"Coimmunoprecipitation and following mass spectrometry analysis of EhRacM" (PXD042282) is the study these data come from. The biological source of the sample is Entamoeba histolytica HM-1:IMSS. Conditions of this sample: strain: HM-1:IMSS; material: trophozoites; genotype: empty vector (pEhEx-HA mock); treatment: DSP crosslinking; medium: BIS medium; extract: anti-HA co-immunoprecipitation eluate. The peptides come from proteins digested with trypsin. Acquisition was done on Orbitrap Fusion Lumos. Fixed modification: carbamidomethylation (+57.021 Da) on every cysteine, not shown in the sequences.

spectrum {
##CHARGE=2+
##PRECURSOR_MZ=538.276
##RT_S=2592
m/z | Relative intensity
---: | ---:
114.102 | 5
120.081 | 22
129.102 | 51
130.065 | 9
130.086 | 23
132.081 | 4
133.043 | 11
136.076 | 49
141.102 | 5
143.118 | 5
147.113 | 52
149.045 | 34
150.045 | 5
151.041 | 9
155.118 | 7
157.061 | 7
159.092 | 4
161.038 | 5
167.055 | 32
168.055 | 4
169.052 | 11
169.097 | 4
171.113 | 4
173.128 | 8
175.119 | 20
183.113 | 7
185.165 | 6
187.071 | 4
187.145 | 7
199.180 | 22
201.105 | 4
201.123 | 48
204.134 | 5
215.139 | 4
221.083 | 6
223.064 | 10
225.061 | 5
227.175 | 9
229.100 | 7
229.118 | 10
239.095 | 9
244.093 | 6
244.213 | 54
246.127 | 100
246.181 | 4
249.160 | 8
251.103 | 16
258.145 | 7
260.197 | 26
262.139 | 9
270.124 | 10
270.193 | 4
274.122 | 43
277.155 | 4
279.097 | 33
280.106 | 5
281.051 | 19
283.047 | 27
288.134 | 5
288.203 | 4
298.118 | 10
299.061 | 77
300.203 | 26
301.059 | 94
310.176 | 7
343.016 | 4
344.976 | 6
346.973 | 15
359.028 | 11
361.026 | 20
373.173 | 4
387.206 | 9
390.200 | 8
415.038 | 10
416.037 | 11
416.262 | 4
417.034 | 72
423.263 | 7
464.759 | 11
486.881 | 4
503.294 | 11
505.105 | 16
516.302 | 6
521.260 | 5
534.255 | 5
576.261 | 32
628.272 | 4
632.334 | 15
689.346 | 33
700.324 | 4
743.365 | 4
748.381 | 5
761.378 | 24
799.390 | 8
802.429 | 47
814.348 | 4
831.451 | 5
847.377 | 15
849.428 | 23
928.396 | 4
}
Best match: CIILGENEK, 0.99
Modified residues: only the fixed ones
Monoisotopic mass: 1074.5379 Da
Explained intensity: 26%
Backbone bonds with an ion: 5 of 8
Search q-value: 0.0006
Source protein: Long-chain-fatty-acid--CoA ligase, putative (EHI_185240, C4M3Z2)
Species: Entamoeba histolytica
Observed mass: 1074.537 Da
Residues the ladder does not order: C1-I2, G5-E6, N7-E8
Labelled peaks:
ion	m/z
a(2)	246.127
y(1)	147.113
y(1)-H2O	129.102
y(7)	802.429
b(2)	274.122
y(6)	689.346
y(5)	576.261
y(1)-NH3	130.086
a(1)	133.043
b(3)	387.206
y(3)	390.200
y(2)-H2O	258.145
y(3)-NH3	373.173